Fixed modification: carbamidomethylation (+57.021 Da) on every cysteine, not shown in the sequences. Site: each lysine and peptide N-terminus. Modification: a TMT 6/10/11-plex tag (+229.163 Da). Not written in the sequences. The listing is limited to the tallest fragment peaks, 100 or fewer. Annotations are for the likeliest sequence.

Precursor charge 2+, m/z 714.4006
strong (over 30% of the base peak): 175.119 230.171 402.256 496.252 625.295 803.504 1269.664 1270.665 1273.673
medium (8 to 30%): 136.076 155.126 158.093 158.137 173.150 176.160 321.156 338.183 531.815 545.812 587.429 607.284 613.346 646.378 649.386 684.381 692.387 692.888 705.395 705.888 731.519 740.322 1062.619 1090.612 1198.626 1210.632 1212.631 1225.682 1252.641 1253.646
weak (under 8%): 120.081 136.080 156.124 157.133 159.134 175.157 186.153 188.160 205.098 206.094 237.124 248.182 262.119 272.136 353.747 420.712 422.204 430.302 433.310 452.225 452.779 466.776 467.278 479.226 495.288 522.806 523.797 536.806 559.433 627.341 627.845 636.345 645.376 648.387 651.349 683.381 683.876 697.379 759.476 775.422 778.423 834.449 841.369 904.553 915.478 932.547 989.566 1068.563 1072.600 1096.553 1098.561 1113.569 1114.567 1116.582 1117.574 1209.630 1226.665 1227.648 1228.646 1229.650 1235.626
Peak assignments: y5 (625.30), y1 (175.12), cleaved tag (230.17), b3 (803.50), y4 (496.25), imm Y (136.08), prec-NH3++ (705.89), b1 (587.43), y1-NH3 (158.09), y2-NH3 (321.16), y2 (338.18), y5-H2O (607.28), prec-H2O++ (705.40), y6 (740.32), b6++ (545.81), b6 (1090.61), a6 (1062.62), a1 (559.43), b4 (932.55), b5 (989.57), b7++ iso1 (627.85), y3-NH3 (422.20), b4++ iso1 (467.28), a4 (904.55), b5++ (495.29), b4++ (466.78), y7 (841.37), b6-H2O++ (536.81), b7++ (627.34), b6-H2O (1072.60), y4-NH3 (479.23)
Top candidate: KTDEGTYR
Est. probability: 99%
Runners-up: none close
Modified residues: only the fixed ones; Formula: C56[13C]8H104N14[15N]2O20; Theoretical neutral mass: 1426.7822 Da; Precursor error: +3.1 ppm; Explained intensity: 50%; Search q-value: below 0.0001; From protein: Neural cell adhesion molecule 1 (Ncam1, P13595); Order not shown by the fragments: none

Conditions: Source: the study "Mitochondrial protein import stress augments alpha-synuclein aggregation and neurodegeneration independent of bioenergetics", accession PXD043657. This one is from Mus musculus. The sample: material: spinal cord, Triton X-100 insoluble fraction; extract: 0.5% Triton X-100 insoluble fraction. The peptides result from digestion with trypsin. The instrument in this experiment was Orbitrap Fusion Lumos.